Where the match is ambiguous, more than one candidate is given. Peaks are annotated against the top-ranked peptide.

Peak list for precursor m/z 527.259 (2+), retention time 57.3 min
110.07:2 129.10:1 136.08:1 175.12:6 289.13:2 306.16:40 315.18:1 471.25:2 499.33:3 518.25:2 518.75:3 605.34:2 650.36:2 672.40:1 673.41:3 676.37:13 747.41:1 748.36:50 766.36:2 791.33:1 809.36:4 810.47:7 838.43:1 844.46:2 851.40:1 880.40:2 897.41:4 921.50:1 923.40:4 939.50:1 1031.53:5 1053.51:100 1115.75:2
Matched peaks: -
Rank 1: no peptide assigned
Observed mass: 1052.503 Da

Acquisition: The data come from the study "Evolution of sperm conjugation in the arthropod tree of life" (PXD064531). Experimental condition: organism: Cuerna striata; material: spermatostyles (pooled from several males); extract: SDS-PAGE gel slice, in-gel tryptic digest; fraction: gel slice 3. The digestion used trypsin. Mass spectrometer used: Orbitrap Fusion Lumos.